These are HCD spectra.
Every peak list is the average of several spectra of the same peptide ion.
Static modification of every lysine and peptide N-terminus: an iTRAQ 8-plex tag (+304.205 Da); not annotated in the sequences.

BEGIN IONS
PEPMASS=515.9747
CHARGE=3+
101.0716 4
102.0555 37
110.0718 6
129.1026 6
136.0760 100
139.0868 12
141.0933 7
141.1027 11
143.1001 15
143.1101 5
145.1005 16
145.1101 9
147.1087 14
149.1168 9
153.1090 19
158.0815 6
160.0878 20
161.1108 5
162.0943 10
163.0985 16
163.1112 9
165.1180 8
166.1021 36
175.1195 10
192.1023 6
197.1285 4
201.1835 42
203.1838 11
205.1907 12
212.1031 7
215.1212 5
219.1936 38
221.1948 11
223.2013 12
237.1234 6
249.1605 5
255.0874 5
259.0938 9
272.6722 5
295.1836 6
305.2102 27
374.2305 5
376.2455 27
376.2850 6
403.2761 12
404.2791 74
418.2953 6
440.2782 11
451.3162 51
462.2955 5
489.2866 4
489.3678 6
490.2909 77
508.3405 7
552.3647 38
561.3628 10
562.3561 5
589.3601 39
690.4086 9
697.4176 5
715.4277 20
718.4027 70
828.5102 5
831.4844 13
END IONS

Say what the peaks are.
451.3162 (y1 +K), 552.3647 (y2 +T), 715.4277 (y3 +Y), 828.5102 (y4 +I), 376.2455 (b1 +A), 490.2909 (b2 +N), 589.3601 (b3 +V), 718.4027 (b4 +E), 831.4844 (b5 +I), 697.4176 (y3-H2O), 462.2955 (a2), 561.3628 (a3), 690.4086 (a4), 102.0555 (immonium E), 136.0760 (immonium Y), 305.2102 (tag ion)

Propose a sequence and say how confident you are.
* ANVEIYTK: firm